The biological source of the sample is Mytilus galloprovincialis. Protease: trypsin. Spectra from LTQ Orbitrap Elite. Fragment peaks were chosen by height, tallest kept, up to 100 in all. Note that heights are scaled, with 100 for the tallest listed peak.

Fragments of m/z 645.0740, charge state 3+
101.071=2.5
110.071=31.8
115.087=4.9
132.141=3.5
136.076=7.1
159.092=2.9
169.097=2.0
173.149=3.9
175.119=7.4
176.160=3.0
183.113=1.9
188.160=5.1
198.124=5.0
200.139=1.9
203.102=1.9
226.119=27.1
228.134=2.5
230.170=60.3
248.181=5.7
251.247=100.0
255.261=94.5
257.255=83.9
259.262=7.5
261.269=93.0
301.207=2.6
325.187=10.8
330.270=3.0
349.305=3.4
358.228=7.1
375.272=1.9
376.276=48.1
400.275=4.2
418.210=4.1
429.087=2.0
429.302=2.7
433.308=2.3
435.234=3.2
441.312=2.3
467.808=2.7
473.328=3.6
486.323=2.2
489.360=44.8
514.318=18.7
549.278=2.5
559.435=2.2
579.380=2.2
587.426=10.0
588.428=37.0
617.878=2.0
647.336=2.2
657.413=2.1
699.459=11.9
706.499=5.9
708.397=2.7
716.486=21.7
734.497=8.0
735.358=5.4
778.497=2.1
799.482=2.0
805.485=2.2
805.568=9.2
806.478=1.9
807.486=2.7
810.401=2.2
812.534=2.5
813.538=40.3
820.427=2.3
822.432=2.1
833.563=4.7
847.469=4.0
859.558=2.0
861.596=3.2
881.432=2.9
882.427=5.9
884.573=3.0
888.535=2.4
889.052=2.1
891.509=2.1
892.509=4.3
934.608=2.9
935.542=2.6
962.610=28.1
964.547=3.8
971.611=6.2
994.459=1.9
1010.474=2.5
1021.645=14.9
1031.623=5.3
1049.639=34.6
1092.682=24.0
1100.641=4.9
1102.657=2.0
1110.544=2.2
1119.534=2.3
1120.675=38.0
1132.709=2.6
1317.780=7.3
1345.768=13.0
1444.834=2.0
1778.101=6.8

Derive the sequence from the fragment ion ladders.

The precursor, m/z 645.0740 with charge state 3+, has neutral mass 1932.200 Da.

Reading from the C-terminal end, the y series starts at water plus a proton (19.018):
y1 376.276: +357.258 = K(+229.16)
y2 489.360: +113.084 = L/I
y3 588.428: +99.068 = V
y4 716.486: +128.058 = Q
y5 813.538: +97.052 = P
y6 884.573: +71.035 = A
y7 971.611: +87.038 = S
y8 1100.641: +129.030 = E
Beyond the last y ion, up to the whole peptide (MH+): 832.57 = a stretch that the mass alone does not identify

For the b series, read from the N-terminus and start from a proton (1.007):
b1 587.426: +586.419 = K(+229.16) with the terminal +229.16
b2 734.497: +147.071 = F
b3 833.563: +99.066 = V
b4 962.610: +129.047 = E
b5 1049.639: +87.029 = S
b6 1120.675: +71.036 = A

The matched peptide is [+229.1629]-K[+229.1629]FVESAPQVIK[+229.1629], calculated mass 1932.202 Da. The ladders do not distinguish L from I.

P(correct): 99%
Explained peaks:
- Imm-Q, 101.071
- cleaved tag, 230.170
- PQV internal, 325.187
- y1, 376.276
- y2, 489.360
- a1, 559.435
- b1, 587.426
- y3, 588.428
- y4-NH3, 699.459
- a2, 706.499
- y4, 716.486
- b2, 734.497
- a3, 805.568
- y5, 813.538
- b3, 833.563
- y6, 884.573
- a4, 934.608
- b4, 962.610
- y7, 971.611
- a5, 1021.645
- b5-H2O, 1031.623
- b5, 1049.639
- a6, 1092.682
- y8, 1100.641
- b6-H2O, 1102.657
- b6, 1120.675